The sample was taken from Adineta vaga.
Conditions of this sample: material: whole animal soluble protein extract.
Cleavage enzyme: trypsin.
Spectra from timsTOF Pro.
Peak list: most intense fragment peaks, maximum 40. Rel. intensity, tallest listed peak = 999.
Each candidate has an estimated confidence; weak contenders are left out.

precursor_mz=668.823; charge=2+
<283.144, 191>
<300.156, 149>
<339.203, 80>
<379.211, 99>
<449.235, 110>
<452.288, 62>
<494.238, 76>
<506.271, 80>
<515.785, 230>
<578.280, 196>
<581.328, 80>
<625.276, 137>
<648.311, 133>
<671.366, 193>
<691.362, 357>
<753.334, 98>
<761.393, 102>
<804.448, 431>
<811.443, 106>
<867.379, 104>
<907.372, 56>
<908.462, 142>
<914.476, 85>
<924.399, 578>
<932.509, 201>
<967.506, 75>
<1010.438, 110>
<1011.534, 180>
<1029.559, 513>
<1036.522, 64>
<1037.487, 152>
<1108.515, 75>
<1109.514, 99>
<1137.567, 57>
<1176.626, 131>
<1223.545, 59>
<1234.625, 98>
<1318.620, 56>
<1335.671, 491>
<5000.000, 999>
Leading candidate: LDALGNQMDGFR, confident, 99%
Modified residues: none
Chemical formula: C56H89N17O19S
Intensity explained: 23%
Bonds covered: 9 of 11
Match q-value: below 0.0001
Observed mass: 1335.631 Da
Residues whose order the peaks leave open: G10-R12
Ion assignments:
- 924.399: y8
- 1037.487: y9
- 300.156: b3
- 625.276: y5
- 867.379: y7
- 1109.514: y10 isotope
- 379.211: y3
- 753.334: y6
- 494.238: y4
- 1108.515: y10
- 1223.545: y11
- 907.372: y8-NH3
Likely also present: TPTQFIWASER (2+, m/z 668.34): y5 648.311, y6 761.393, y7 908.462, y8 1036.522, y9 1137.567, y10 1234.625